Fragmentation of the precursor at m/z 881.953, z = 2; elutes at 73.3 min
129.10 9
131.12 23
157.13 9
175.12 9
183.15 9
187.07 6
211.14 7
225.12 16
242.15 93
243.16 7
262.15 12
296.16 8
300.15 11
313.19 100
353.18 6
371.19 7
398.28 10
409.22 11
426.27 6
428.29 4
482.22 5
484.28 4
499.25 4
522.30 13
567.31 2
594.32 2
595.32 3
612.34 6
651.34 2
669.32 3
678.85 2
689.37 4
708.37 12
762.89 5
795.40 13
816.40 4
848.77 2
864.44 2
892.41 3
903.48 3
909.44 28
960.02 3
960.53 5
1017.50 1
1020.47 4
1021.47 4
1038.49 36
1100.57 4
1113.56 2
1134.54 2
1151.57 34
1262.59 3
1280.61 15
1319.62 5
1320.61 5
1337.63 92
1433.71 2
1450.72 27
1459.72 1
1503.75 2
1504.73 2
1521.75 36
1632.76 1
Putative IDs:
- LQAIGELENSGELFSR	very high, 99%
Calculated mass: 1761.8897 Da | Matched intensity: 84% | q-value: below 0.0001 | Protein: Serine-protein kinase ATM (Atm, Q62388) | Position in protein: 2185-2200 | Measured neutral mass: 1761.891 Da | Order taken from the database: L1-Q2, G11-E12
Assigned peaks:
  313.19 b3+
  242.15 b2+
  1337.63 y12+
  1521.75 y14+
  1038.49 y9+
  1151.57 y10+
  909.44 y8+
  1450.72 y13+
  225.12 b2-NH3+
  1280.61 y11+
  795.40 y7+
  522.30 y4+
  262.15 y2+
  708.37 y6+
  300.15 internal IGE
  409.22 y3+
  398.28 a4+
  175.12 y1+
  296.16 b3-NH3+
  371.19 internal AIGE
  243.16 b2+ isotope
  187.07 internal GE
  426.27 b4+
  612.34 b6+
  1319.62 y12-H2O+
  1320.61 y12-NH3+
  816.40 y15-H2O++
  1021.47 y9-H2O+ isotope
  1020.47 y9-H2O+
  892.41 y8-NH3+
  669.32 y12++
  1262.59 y11-H2O+
  594.32 b6-H2O+
  1134.54 y10-NH3+
  1504.73 y14-NH3+
  1503.75 y14-H2O+

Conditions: The sample was sourced from Mus musculus. Peptides were produced with trypsin as the protease. The instrument was Q Exactive HF-X, and the fragmentation method was HCD.